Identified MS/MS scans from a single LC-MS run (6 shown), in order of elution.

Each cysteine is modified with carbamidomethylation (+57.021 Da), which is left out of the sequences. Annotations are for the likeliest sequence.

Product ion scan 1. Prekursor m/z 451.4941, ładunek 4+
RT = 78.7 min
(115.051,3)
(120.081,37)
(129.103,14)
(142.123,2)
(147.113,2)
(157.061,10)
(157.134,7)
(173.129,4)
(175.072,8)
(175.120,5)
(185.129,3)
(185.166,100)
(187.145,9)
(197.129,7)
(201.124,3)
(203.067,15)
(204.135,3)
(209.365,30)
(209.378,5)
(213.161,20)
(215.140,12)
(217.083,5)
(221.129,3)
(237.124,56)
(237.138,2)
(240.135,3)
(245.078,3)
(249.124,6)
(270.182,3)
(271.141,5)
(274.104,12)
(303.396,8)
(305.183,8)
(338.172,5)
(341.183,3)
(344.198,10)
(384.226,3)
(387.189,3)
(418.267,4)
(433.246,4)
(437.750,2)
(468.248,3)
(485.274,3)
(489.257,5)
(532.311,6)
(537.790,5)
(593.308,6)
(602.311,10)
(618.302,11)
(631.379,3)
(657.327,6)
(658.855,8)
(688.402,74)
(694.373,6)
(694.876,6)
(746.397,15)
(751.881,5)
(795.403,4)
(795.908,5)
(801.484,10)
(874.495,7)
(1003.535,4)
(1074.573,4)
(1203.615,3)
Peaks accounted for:
175.12  y1 +R
489.26  y3 +QW
618.30  y4 +E
746.40  y5 +K
874.50  y6 +K
437.75  y6^2
1003.54  y7 +E
1074.57  y8 +A
537.79  y8^2
1203.62  y9 +E
602.31  y9^2
658.86  y10^2 +I
694.37  y11^2 +A
751.88  y12^2 +D
795.40  y13^2 +S
213.16  b2 +VL
593.31  y9-H2O^2
468.25  b5-H2O
185.17  a2
274.10  internal SDA
387.19  internal LSDA
694.88  y11^2 iso1
795.91  y13^2 iso1
Possible sequences:
1) VLSDAIEAEKKEQWR as its M+1 isotope (confidence 99%)

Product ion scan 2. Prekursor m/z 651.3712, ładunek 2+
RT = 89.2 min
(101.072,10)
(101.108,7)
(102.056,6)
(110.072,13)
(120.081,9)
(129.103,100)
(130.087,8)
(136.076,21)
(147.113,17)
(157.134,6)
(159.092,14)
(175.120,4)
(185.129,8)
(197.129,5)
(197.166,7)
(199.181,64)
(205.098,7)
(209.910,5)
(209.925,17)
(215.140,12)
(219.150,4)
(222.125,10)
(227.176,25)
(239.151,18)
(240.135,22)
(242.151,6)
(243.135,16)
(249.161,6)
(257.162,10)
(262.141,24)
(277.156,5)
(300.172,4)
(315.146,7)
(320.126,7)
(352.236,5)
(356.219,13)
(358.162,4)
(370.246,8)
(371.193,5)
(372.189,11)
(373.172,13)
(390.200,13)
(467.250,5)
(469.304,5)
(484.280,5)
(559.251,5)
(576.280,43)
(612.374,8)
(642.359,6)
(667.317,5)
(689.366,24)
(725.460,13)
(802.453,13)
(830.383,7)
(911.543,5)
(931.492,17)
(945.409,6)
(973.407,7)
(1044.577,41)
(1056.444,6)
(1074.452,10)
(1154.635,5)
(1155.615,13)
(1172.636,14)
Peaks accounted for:
147.11  y1 +K
262.14  y2 +D
390.20  y3 +Q
576.28  y4 +W
689.37  y5 +I
802.45  y6 +I
931.49  y7 +E
1044.58  y8 +L
1172.64  y9 +Q
257.16  b2 +KQ
370.25  b3 +L
612.37  b5 +EI
725.46  b6 +I
911.54  b7 +W
1154.64  b9 +QD
129.10  y1-H2O
130.09  y1-NH3
372.19  y3-H2O
373.17  y3-NH3
559.25  y4-NH3
1155.62  y9-NH3
239.15  b2-H2O
240.14  b2-NH3
352.24  b3-H2O
101.11  a1
642.36  p-NH3^2
199.18  internal II-CO
215.14  internal LE-CO
227.18  internal II
242.15  internal QL
243.14  internal LE
300.17  internal IW
315.15  internal WQ
356.22  internal LEI
371.19  internal QLE
469.30  internal LEII
484.28  internal QLEI
101.07  imm Q
102.06  imm E
159.09  imm W
Possible sequences:
1) KQLEIIWQDK as its M+1 isotope (confidence 99%)

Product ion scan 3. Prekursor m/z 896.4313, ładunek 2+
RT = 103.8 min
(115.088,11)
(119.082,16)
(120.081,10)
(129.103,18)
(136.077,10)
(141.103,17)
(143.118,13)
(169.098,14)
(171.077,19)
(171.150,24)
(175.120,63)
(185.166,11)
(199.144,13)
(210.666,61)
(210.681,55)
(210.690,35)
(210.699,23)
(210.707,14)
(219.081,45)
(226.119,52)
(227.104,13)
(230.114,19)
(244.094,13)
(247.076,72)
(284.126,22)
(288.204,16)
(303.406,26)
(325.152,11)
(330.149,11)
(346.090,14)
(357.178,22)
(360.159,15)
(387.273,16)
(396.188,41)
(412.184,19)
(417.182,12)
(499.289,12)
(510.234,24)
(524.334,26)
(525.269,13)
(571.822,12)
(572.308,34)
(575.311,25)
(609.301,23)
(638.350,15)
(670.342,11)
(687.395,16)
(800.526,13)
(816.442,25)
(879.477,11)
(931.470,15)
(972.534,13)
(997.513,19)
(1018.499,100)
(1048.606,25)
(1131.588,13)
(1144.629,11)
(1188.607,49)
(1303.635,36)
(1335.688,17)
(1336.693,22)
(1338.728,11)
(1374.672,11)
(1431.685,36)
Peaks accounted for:
175.12  y1 +R
288.20  y2 +I
387.27  y3 +V
524.33  y4 +H
687.40  y5 +Y
816.44  y6 +E
931.47  y7 +D
1018.50  y8 +S
1131.59  y9 +I
1188.61  y10 +G
1303.64  y11 +N[+0.9840]
1374.67  y12 +A
1431.69  y13 +G
247.08  b2 +DM
360.16  b3 +L
417.18  b4 +G
219.08  a2
244.09  internal GAN[+0.9840]
357.18  internal LGAN[+0.9840]
136.08  imm Y
Possible sequences:
1) DMLGAN[+0.9840]GISDEYHVIR as its M+1 isotope (confidence 90%)

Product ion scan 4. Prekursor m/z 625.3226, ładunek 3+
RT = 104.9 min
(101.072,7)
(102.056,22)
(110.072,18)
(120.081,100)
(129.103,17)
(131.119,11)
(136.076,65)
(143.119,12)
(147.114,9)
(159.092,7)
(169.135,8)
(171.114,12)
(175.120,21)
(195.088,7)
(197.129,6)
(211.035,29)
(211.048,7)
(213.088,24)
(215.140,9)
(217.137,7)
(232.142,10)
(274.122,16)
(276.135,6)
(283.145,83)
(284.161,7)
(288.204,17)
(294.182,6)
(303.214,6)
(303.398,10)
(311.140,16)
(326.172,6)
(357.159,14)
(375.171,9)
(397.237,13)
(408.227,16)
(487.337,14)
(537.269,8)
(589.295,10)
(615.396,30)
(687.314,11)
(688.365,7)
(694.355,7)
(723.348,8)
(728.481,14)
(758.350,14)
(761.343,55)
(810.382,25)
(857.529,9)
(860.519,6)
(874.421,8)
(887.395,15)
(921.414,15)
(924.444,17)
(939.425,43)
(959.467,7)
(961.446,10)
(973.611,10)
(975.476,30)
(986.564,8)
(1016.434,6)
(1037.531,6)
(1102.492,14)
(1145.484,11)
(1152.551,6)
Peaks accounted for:
147.11  y1 +K
303.21  y2 +R
487.34  y4 +AI
615.40  y5 +Q
728.48  y6 +I
857.53  y7 +E
986.56  y8 +E
195.09  b2 +HG
687.31  b6
758.35  b7 +A
887.40  b8 +E
1016.43  b9 +E
1145.48  b10 +E
129.10  y1-H2O
101.07  imm Q
102.06  imm E
110.07  imm H
136.08  imm Y
Possible sequences:
1) HGIESYAEEEIQAIRK as its M+1 isotope (confidence 99%)

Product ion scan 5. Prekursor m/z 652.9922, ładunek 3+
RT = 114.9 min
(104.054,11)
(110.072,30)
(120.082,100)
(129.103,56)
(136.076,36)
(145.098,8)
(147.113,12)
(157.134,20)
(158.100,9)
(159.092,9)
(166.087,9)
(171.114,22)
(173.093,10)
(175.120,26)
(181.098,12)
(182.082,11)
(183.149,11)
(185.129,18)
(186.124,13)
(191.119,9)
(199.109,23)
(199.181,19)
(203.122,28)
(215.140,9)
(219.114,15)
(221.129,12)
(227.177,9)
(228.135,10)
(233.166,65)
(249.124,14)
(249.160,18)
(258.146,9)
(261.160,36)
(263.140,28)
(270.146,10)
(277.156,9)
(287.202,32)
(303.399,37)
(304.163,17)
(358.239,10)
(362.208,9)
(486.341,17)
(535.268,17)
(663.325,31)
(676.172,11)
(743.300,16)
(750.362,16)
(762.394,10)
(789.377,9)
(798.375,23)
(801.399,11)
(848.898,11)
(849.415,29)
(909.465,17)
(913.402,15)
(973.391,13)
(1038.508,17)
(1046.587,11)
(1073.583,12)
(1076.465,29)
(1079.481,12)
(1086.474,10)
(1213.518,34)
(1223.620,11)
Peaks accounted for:
175.12  y1 +R
535.27  y4 +CLS
663.33  y5 +Q
762.39  y6 +V
909.47  y7 +F
1038.51  y8 +E
1223.62  y10 +GK
750.36  y12^2 +FE
849.42  y14^2 +PT
258.15  b3 +SGL
789.38  b8
120.08  imm F
Possible sequences:
1) SGLPTFEGKEFVQCLSR as its M+2 isotope (confidence 90%)

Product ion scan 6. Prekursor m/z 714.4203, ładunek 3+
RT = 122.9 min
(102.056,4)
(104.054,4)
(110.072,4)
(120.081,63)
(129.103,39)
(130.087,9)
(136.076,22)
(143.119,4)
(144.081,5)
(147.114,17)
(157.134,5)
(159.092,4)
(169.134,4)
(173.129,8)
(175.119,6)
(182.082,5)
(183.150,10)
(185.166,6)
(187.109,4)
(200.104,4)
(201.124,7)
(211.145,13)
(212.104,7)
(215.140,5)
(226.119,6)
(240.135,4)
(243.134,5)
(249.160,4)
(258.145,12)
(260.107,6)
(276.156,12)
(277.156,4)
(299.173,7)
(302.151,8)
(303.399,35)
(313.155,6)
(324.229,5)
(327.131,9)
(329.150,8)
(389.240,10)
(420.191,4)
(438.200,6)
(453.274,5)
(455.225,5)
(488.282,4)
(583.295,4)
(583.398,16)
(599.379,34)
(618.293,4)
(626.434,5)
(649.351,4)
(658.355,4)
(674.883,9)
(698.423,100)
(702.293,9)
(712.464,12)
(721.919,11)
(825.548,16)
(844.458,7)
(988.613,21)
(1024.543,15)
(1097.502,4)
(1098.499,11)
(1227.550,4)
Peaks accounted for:
147.11  y1 +K
276.16  y2 +E
389.24  y3 +I
599.38  y5 +PL
712.46  y6 +L
825.55  y7 +L
988.61  y8 +Y
721.92  y12^2
583.40  b5
698.42  b6 +D
1024.54  b9 +PND
658.36  b11^2 +KY
129.10  y1-H2O
130.09  y1-NH3
258.15  y2-H2O
649.35  b11-H2O^2
183.15  internal LP-CO
211.15  internal LP
212.10  internal PN
215.14  internal TL
243.13  internal IE
249.16  internal YL-CO
277.16  internal YL
324.23  internal LLP
327.13  internal DPN
453.27  internal PLIE
455.23  internal PNDK
618.29  internal PNDKY
102.06  imm E
136.08  imm Y
Possible sequences:
1) LRTLVDPNDKYLLPLIEK as its M+1 isotope (confidence 99%)

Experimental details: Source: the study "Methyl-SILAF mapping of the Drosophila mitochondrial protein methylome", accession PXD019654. Sample origin: Drosophila melanogaster. The study maps mitochondrial protein methylation in Drosophila larvae using stable isotope labelling of amino acids in flies (methyl-SILAF) on holidic food. These runs appear to test whether folate species contribute methyl groups to proteins: larvae were fed heavy-labelled serine and total lysates were compared with a background run. The digest was prepared with trypsin. Precursors were fragmented using HCD.